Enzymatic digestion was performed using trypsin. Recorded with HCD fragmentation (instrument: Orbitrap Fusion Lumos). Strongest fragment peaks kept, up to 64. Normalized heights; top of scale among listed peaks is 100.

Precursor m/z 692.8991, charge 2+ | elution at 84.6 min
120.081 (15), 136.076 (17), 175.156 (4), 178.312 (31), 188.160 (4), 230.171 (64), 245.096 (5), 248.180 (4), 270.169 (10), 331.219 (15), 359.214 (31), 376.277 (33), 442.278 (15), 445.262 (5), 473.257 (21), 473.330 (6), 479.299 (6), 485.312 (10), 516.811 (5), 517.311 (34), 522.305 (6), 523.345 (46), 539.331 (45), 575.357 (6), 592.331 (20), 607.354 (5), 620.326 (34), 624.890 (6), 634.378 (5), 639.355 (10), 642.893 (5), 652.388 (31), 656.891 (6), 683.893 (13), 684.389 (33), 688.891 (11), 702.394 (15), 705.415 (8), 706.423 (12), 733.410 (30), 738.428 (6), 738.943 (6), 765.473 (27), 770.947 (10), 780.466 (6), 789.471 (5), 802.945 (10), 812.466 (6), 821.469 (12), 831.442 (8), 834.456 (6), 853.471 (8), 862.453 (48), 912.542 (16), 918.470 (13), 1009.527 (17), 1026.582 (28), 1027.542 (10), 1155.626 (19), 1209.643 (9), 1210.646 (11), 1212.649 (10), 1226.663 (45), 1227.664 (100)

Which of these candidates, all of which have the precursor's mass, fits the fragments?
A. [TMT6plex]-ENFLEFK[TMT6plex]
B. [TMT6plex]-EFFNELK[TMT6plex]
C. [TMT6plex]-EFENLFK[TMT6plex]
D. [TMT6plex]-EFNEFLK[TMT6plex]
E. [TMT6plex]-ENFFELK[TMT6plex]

A, [TMT6plex]-ENFLEFK[TMT6plex]. Number of matched b and y ions: 12 for A, 4 for B, 6 for C, 6 for D and 8 for E.

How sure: 0.99
Peaks accounted for:
230.171,whole tag
862.453,b5
523.345,y2
620.326,b3
684.389,precursor-NH3²⁺
376.277,y1
359.214,b1
652.388,y3
733.410,b4
1026.582,y6
765.473,y4
473.257,b2
592.331,a3
1009.527,b6
912.542,y5
331.219,a1
120.081,F immonium
683.893,precursor-H2O²⁺
705.415,a4
834.456,a5
445.262,a2
634.378,y3-H2O
Probable co-eluting peptide: [TMT6plex]-M[Oxidation]TPTK[TMT6plex]PM[Oxidation]VVETFSEYPPLGR, charge 4, m/z 693.37; its peaks: y4 442.278, y5 539.331, y6 702.394, y7 831.442, y8 918.470